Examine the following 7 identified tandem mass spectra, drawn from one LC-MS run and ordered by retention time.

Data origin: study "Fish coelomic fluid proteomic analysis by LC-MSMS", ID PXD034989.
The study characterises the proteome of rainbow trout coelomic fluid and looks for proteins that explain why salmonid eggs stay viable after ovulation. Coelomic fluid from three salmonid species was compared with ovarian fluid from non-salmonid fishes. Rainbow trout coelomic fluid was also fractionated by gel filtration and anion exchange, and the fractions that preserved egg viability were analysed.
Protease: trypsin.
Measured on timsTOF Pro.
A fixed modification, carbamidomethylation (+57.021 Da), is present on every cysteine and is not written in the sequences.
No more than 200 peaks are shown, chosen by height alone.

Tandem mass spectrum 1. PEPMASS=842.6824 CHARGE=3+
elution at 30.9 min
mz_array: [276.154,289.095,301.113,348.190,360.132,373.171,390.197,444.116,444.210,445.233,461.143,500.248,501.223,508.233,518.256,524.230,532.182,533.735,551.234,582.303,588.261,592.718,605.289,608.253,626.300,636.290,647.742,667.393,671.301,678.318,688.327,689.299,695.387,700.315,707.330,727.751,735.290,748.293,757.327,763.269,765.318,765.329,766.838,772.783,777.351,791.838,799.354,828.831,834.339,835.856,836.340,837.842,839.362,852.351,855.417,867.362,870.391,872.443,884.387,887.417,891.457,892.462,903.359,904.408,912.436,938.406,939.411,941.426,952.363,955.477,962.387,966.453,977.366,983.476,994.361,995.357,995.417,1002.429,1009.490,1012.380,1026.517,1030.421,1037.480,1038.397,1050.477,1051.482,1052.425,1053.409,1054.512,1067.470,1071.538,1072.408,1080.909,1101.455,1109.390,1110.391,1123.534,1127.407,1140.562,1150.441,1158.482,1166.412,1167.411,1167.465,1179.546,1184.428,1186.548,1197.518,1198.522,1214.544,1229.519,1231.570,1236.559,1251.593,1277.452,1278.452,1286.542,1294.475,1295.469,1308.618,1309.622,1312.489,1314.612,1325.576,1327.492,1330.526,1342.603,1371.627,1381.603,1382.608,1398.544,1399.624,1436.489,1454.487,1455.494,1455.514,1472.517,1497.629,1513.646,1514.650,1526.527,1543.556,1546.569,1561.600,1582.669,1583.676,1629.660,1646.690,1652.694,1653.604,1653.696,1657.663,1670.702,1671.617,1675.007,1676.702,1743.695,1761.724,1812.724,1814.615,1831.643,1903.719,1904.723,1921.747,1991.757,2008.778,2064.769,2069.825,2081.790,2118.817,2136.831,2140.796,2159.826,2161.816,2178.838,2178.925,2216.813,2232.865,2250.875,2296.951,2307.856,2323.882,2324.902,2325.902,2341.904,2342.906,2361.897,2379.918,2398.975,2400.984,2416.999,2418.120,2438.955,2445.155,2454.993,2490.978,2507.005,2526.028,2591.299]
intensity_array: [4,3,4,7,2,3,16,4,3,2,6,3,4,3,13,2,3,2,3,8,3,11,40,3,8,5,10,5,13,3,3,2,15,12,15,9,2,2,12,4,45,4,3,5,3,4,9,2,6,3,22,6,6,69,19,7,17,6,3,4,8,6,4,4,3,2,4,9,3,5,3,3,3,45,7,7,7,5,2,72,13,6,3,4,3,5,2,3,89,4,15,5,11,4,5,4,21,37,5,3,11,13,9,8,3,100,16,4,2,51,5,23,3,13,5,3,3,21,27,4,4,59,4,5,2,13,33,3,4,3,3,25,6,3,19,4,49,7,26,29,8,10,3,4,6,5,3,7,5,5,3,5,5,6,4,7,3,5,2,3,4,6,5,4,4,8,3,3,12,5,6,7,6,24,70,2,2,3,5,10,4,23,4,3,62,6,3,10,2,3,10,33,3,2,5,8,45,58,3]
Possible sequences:
#1 ALYPHLCQACQGDCSCSQNEK: firm, 99%
Mods: only the fixed ones | Molecular formula: C100H156N32O37S4 | Precursor mass error: +2.4 ppm | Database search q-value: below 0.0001
Peak labels: 1184.43: y10, 1054.51: b9, 1012.38: y8, 2178.84: y18, 852.35: y7, 2341.90: y19, 1312.49: y11, 2526.03: precursor, 1214.54: b10, 1472.52: y12, 765.32: y6, 983.48: b8, 605.29: y5, 1127.41: y9, 1342.60: b11, 1514.65: b13, 1295.47: y11-NH3, 1399.62: b12, 2161.82: y18-NH3, 2323.88: y19-H2O, 1294.48: y11-H2O, 1455.49: y12-NH3, 855.42: b7, 1186.55: a10, 390.20: y3, 695.39: b6, 707.33: int(PHLCQA), 518.26: y4, 1026.52: a9, 1166.41: y10-H2O, 700.32: b12++, 2081.79: y17, 592.72: y10++, 1080.91: y18-H2O++, 647.74: y11-H2O++, 1543.56: y13, 2379.92: b20, 1167.41: y10-H2O isotope, 727.75: y12-H2O++, 582.30: b5, 2008.78: b17, 1526.53: y13-NH3, 995.36: y8-NH3, 1497.63: b13-NH3, 348.19: b3, 834.34: y7-H2O, 1903.72: b16-H2O, 837.84: b14++, 2136.83: b18, 2342.91: y19 isotope, 461.14: int(CQGD), 1671.62: y14, 2250.88: b19, 2454.99: y20, 636.29: int(PHLCQ), 1653.60: y14-H2O, 1904.72: b16-H2O isotope, 2118.82: b18-H2O, 955.48: a8, 667.39: a6, 1109.39: y9-H2O, 1325.58: b11-NH3, 1761.72: b15, 1657.66: b14-NH3, 1831.64: y15, 1381.60: b12-H2O, 1991.76: b17-NH3, 1314.61: a11, 2324.90: y19-H2O isotope, 1921.75: b16, 763.27: y13-H2O++, 1197.52: b10-NH3, 301.11: int(QGD), 1110.39: y9-H2O isotope, 276.15: y2, 588.26: y5-NH3, 2325.90: y19-H2O 2nd isotope, 289.10: int(CQ), 2064.77: y17-NH3, 952.36: b16-H2O++, 1037.48: b9-NH3, 1814.62: y15-NH3, 2232.87: b19-H2O, 1743.70: b15-H2O, 1371.63: a12, 508.23: int(PHLC), 500.25: y4-H2O, 966.45: b8-NH3, 373.17: y3-NH3, 2361.90: b20-H2O, 1382.61: b12-H2O isotope, 748.29: y6-NH3, 1198.52: b10-NH3 isotope, 828.83: b14-H2O++, 360.13: int(CQA)

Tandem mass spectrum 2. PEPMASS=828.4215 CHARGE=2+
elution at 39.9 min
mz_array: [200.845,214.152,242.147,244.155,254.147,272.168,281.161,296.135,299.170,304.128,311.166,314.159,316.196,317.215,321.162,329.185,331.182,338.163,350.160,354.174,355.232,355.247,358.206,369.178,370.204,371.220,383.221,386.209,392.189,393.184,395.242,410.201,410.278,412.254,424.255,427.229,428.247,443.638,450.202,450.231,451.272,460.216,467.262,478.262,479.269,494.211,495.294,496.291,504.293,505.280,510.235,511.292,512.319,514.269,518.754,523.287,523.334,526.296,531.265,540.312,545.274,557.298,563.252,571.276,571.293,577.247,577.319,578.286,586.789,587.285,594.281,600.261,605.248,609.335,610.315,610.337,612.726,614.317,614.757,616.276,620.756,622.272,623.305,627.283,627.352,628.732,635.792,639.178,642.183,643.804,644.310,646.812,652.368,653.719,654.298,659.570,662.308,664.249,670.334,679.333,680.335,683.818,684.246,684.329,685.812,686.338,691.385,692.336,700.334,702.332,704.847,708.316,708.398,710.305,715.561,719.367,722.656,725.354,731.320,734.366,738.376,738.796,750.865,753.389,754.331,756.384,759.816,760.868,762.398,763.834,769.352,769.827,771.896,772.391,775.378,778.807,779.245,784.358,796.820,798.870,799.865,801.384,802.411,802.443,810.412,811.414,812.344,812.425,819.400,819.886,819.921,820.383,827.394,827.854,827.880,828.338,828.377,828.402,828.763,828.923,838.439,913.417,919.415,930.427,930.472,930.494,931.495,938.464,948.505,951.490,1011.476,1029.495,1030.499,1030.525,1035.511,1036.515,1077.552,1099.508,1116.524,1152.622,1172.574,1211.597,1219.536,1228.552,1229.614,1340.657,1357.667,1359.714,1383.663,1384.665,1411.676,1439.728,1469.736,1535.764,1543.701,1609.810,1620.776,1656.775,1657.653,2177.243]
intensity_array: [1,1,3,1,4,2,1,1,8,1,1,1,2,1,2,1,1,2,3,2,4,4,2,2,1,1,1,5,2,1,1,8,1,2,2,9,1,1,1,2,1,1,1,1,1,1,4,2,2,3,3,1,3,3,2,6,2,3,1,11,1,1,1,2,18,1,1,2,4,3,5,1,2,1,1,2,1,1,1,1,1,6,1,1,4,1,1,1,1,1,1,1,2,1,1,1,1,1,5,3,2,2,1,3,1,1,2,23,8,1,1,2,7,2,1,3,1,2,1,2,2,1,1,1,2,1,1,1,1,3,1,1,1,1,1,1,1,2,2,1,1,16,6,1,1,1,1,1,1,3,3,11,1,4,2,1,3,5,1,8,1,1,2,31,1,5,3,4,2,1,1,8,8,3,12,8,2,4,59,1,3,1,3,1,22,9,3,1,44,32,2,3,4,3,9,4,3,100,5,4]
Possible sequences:
#1 GQLQISVETEGQNPR: firm, 99%
Mods: none | Molecular formula: C68H114N22O26 | Precursor mass error: +0.6 ppm | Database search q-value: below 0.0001
Peak labels: 1116.52: y10, 930.43: y8, 1229.61: y11, 571.29: y5, 801.38: y7, 540.31: b5, 427.23: b4, 1340.66: y12-NH3, 299.17: b3, 1029.50: y9, 1030.50: y9 isotope, 410.20: b4-NH3, 700.33: y6, 708.40: b7-H2O, 523.29: b5-NH3, 670.33: y12-H2O++, 386.21: y3, 1099.51: y10-NH3, 355.23: int(LQI), 627.35: b6, 512.32: a5, 514.27: y4, 242.15: int(QL), 1357.67: y12, 679.33: y12++, 784.36: y7-NH3, 272.17: y2, 392.19: y7-H2O++, 609.34: b6-H2O, 610.32: b6-NH3, 1211.60: y11-H2O, 428.25: int(QISV), 281.16: b3-H2O, 838.44: b8-NH3, 1011.48: y9-H2O, 819.40: precursor-H2O++

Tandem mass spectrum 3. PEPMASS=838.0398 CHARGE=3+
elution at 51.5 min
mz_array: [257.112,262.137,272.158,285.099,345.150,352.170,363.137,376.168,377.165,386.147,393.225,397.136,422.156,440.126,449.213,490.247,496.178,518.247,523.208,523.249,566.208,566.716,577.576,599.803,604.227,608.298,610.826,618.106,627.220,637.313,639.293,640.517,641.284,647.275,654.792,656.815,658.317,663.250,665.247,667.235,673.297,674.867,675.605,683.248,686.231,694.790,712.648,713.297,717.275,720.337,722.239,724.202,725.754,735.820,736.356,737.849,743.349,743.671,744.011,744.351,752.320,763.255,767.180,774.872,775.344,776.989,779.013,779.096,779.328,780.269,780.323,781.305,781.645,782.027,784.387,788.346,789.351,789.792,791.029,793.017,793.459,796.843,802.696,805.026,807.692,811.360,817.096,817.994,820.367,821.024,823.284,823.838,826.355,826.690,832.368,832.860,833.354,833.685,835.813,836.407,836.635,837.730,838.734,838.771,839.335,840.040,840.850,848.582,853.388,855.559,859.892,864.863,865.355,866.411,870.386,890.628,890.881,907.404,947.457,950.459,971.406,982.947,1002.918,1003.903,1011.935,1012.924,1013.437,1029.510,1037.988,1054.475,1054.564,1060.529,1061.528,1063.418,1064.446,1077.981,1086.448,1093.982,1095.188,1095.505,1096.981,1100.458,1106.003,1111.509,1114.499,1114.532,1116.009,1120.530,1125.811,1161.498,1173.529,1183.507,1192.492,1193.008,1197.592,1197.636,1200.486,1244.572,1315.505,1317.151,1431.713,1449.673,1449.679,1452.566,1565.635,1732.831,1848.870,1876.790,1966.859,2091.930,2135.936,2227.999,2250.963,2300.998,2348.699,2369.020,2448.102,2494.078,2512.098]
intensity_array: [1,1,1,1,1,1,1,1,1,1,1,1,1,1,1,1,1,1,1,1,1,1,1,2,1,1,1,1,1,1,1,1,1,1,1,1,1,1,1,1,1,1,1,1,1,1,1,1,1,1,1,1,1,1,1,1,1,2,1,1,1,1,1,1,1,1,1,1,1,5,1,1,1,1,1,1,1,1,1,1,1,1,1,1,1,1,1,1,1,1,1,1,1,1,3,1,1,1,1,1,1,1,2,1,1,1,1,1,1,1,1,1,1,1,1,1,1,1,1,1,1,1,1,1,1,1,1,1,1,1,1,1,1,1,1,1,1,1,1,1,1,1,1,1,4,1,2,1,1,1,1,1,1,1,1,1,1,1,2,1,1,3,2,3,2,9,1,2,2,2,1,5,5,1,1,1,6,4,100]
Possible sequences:
#1 M[Oxidation]HHQDDPSVHDHIYFFLDDK: good, 90%
Mods: oxidation on M1 | Molecular formula: C112H154N30O35S | Precursor mass error: +2.5 ppm | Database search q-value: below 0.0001
Peak labels: 2512.10: precursor, 1732.83: y14, 2250.96: b18, 780.27: b6, 2228.00: y18, 1114.50: y18++, 1452.57: b12, 832.37: precursor-NH3+++, 1565.64: b13, 1315.51: b11, 1449.68: y11, 1200.49: b10, 377.17: y3, 262.14: y2, 422.16: b3, 2135.94: b17, 523.21: b9-H2O++, 947.46: y7, 496.18: int(HQDD), 1197.59: y9, 1011.94: b16++, 490.25: y4, 637.31: y5, 665.25: b5, 1060.53: y8, 774.87: y12++, 656.82: y10++, 523.25: int(FFLD), 1061.53: y8 isotope, 864.86: b14++, 784.39: y6, 285.10: b2, 1002.92: b16-H2O++, 1063.42: b9, 1106.00: y18-NH3++, 1183.51: b19++

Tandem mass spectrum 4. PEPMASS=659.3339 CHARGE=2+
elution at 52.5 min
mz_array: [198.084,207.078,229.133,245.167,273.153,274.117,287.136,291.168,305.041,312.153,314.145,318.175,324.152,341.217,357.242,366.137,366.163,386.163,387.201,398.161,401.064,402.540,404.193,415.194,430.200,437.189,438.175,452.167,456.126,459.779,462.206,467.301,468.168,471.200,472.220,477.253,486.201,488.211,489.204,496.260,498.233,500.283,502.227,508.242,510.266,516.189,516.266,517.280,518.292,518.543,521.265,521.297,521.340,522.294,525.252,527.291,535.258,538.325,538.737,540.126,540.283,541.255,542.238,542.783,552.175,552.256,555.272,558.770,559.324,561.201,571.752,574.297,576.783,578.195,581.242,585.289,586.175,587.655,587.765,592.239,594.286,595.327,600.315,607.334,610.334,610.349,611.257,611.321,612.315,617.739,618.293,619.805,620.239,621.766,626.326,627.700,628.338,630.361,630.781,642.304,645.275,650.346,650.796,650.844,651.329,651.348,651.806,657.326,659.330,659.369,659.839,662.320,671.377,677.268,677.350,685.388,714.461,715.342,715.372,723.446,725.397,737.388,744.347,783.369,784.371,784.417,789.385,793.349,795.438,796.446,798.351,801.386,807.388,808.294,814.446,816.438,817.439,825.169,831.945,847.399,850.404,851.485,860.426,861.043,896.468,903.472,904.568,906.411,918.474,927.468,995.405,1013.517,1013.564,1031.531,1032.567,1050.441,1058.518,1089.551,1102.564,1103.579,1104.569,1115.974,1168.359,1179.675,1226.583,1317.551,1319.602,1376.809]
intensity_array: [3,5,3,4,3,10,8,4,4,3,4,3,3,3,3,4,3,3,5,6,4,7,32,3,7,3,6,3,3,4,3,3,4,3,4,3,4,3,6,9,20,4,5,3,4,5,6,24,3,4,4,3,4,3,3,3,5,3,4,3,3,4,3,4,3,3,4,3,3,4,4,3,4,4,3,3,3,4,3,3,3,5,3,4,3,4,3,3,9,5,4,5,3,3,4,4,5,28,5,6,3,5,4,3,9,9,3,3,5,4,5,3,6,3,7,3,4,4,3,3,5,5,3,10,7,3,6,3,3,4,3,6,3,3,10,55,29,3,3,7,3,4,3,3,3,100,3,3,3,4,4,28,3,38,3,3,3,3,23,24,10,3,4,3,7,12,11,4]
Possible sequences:
#1 TNAQSWLLCPK: firm, 99%
Mods: only the fixed ones | Molecular formula: C58H92N16O17S | Precursor mass error: -1.1 ppm | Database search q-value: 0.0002
Peak labels: 903.47: y7, 816.44: y6, 1031.53: y8, 404.19: y3, 817.44: y6 isotope, 1013.52: y8-H2O, 630.36: y5, 517.28: y4, 1102.56: y9, 783.37: b7-H2O, 274.12: int(SW), 287.14: b3, 784.37: b7-H2O isotope, 398.16: b4-NH3, 516.27: y8++, 801.39: b7, 659.33: precursor++, 387.20: int(SWL), 502.23: b5, 542.78: y9-H2O++, 314.15: int(NAQ), 500.28: int(SWLL), 198.08: b2-H2O, 415.19: b4, 896.47: b8-H2O

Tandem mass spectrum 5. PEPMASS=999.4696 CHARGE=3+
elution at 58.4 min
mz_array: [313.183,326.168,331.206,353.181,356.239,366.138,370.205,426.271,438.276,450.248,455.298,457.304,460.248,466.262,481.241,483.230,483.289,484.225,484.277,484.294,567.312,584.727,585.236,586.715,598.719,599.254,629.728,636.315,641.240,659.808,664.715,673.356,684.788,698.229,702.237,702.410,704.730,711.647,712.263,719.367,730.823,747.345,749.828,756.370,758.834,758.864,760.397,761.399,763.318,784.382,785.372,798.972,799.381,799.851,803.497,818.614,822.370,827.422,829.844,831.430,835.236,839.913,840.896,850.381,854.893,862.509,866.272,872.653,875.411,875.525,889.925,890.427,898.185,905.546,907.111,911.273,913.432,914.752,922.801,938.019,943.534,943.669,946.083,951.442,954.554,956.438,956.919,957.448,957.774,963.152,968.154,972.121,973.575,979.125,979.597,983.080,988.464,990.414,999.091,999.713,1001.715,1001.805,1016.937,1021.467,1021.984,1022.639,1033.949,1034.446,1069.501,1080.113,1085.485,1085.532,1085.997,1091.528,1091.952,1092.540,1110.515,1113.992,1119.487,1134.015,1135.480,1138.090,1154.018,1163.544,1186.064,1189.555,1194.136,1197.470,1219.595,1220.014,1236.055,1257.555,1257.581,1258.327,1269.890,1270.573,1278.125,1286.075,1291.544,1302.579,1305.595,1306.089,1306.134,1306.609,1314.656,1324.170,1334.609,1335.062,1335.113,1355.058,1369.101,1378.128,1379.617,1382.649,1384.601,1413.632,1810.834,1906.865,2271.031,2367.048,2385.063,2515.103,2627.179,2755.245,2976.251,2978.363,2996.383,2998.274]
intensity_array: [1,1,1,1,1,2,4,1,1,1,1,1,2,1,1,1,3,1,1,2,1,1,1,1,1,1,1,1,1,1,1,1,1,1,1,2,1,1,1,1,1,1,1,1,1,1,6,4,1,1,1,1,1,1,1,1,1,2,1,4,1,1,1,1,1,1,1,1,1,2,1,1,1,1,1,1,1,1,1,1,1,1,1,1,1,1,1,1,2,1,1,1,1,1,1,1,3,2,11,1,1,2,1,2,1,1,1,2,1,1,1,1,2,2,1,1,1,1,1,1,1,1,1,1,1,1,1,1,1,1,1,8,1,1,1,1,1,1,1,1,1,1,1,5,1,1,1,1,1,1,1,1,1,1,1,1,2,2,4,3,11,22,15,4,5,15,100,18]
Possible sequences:
#1 GALQIENTEETDQGKYECVASNVEGVR: good, 90%
Mods: only the fixed ones | Molecular formula: C123H198N36O49S | Precursor mass error: +1.4 ppm | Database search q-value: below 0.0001
Peak labels: 2996.38: precursor, 2627.18: y23, 2385.06: y21, 1257.56: y22++, 760.40: y7, 831.43: y8, 370.21: b4, 761.40: y7 isotope, 2755.25: y24, 2271.03: y20, 483.29: b5, 2367.05: y21-H2O, 1810.83: y16, 1906.87: b17, 827.42: b8, 460.25: y4, 484.29: b5 isotope, 331.21: y3, 1085.49: y19++, 466.26: b5-NH3, 455.30: a5, 799.38: b15-NH3++, 673.36: y6, 1378.13: y24++, 1382.65: y12, 1154.02: b21-NH3++, 353.18: b4-NH3, 426.27: int(ALQI), 1305.60: y23-NH3++, 1306.09: y23-NH3++ isotope, 747.35: y13-NH3++, 1369.10: y24-H2O++, 784.38: y14++, 484.28: int(LQIE), 1033.95: b18++, 956.44: y17++

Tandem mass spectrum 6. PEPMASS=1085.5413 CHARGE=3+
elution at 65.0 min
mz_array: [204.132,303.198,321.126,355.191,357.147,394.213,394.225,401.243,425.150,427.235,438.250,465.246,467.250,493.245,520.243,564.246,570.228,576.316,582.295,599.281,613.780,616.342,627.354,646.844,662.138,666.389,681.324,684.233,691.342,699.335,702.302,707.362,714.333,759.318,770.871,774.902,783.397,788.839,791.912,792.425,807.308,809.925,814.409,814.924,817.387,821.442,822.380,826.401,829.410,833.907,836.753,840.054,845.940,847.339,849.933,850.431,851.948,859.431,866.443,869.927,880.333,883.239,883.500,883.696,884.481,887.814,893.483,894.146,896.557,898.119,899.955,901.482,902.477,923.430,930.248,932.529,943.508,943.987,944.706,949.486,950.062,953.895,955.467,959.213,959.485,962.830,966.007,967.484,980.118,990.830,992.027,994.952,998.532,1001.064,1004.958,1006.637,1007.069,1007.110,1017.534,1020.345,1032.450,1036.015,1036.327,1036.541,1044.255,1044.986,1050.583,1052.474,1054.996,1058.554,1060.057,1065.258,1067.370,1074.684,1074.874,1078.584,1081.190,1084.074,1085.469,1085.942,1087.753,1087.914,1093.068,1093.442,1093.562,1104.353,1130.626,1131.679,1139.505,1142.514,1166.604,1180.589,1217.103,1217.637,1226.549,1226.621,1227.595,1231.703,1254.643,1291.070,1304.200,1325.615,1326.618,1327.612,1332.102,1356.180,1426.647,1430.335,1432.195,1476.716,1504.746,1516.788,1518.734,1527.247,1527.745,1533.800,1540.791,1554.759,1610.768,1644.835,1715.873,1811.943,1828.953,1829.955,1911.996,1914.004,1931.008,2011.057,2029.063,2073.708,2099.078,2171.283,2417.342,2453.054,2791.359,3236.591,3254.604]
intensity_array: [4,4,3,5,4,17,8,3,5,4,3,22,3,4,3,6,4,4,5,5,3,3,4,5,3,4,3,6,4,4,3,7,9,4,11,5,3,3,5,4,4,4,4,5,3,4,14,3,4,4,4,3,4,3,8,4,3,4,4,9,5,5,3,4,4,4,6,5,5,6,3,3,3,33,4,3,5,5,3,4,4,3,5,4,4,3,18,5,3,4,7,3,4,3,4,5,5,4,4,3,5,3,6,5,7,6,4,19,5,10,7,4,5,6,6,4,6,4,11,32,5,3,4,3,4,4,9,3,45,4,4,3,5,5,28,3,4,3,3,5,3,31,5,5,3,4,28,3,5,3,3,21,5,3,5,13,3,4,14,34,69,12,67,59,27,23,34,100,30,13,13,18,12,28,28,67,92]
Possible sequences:
#1 VFFAPEKPTITGNNQAITVSSETDTSSEVGK: firm, 99%
Mods: none | Molecular formula: C141H224N36O52 | Precursor mass error: +0.9 ppm | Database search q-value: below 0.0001
Peak labels: 2011.06: b19-H2O, 3254.60: precursor, 1715.87: b16, 1828.95: b17, 1829.96: b17 isotope, 1139.51: y11, 1644.84: b15, 923.43: y9, 1325.62: y13, 2029.06: b19, 1226.55: y12, 1426.65: y14, 1912.00: b18-H2O, 465.25: b4, 1516.79: b14, 1052.47: y10, 394.21: b3, 822.38: y8, 1610.77: y16, 2099.08: b20-NH3, 1811.94: b17-NH3, 1058.55: b20++, 1130.63: b10, 869.93: y17++, 849.93: b16-NH3++, 707.36: y7, 1327.61: y13 2nd isotope, 1217.10: b23++, 1326.62: y13 isotope, 303.20: y3, 691.34: b6, 1093.07: b21-H2O++, 850.43: b16-NH3++ isotope, 814.41: b15-NH3++, 1093.56: b21-H2O++ isotope, 1166.60: b22++, 1554.76: b30++, 1017.53: b9, 204.13: y2, 613.78: y12++, 616.34: b11++, 1504.75: y29++, 1476.72: b28++

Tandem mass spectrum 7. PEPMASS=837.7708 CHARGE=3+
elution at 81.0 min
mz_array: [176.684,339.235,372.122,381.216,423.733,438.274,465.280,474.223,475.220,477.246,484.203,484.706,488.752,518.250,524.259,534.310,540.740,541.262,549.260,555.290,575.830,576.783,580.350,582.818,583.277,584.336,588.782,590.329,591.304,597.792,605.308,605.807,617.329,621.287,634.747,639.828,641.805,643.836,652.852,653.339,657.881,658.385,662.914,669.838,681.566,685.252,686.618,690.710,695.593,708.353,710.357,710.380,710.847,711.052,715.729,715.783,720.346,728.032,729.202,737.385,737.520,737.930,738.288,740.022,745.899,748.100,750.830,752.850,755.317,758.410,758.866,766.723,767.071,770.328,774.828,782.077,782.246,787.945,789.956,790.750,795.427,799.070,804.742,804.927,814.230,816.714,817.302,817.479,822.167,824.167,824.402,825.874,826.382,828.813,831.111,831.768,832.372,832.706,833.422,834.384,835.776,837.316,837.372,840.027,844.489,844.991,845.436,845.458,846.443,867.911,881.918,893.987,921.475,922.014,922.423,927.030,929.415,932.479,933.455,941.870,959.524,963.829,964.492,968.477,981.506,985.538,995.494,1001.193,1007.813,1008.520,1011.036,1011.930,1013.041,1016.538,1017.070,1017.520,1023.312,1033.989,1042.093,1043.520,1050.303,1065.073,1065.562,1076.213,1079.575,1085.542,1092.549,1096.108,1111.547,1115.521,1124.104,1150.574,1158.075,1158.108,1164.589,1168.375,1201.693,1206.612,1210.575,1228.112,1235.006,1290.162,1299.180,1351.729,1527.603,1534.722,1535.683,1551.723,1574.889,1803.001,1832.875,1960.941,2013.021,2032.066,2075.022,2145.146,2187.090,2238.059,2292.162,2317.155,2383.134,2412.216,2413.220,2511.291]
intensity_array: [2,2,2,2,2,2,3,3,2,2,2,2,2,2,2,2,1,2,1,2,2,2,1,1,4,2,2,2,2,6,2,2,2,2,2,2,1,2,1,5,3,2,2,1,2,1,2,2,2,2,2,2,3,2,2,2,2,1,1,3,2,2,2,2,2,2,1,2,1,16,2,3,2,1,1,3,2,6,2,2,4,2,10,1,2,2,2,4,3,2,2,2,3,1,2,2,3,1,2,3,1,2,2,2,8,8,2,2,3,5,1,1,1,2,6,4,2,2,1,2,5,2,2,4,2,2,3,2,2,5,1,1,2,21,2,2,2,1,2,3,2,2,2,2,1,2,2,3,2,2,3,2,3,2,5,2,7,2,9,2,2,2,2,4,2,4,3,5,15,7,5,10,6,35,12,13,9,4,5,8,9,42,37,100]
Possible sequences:
#1 VPQIIQVSERPGDGLPFGFPDDK: good, 90%
Mods: none | Molecular formula: C114H175N29O35 | Precursor mass error: +4.0 ppm | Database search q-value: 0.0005
Peak labels: 2511.29: precursor, 2412.22: y22, 2413.22: y22 isotope, 1960.94: y18, 804.74: y22+++, 2187.09: y20, 922.42: y8, 1832.88: y17, 795.43: b15++, 1158.08: y21++, 474.22: y4, 710.38: b13++, 621.29: y5, 438.27: b4, 518.25: y9++, 1017.52: y9-H2O, 1085.54: y20-NH3++, 831.77: precursor-H2O+++, 1206.61: y22++, 1092.55: y10, 575.83: b10++, 1011.04: b19-NH3++